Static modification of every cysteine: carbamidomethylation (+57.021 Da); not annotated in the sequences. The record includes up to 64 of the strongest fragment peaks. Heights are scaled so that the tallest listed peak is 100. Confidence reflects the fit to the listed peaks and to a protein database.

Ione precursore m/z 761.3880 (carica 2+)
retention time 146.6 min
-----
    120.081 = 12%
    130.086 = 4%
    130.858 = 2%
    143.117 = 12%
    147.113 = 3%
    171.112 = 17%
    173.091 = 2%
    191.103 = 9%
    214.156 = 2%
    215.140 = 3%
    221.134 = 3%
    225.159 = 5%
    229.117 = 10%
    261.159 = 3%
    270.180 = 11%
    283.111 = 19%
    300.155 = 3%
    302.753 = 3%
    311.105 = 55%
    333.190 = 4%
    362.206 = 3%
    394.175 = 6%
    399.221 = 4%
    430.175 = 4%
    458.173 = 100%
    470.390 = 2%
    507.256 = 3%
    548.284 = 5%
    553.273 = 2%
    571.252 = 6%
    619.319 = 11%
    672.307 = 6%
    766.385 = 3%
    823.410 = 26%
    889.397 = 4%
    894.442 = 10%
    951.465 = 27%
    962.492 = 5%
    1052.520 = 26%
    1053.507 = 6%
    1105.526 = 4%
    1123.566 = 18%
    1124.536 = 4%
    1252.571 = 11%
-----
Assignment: GLVEATGAGFANTWK (0.99)
Modified residues: none
Molecular formula: C69H104N18O21
Protein: Mucin-2 (MUC2, Q02817)
Protein positions: 544-558
Taxon: Homo sapiens
Residues whose order the peaks leave open: G1-L2, N12-T13
Ion assignments: 951.465 (y9), 1052.520 (y10), 823.410 (y7), 1123.566 (y11), 171.112 (b2), 143.117 (a2), 120.081 (Imm-F), 1252.571 (y12), 270.180 (b3), 619.319 (y5), 229.117 (VE internal), 894.442 (y8), 548.284 (y4), 333.190 (y2), 399.221 (b4), 130.086 (y1-NH3), 1105.526 (y11-H2O), 300.155 (VEA internal), 766.385 (y6), 147.113 (y1), 173.091 (AT internal), 553.273 (y11-H2O^2+)

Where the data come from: Sample origin: Homo sapiens. Fragmentation: HCD.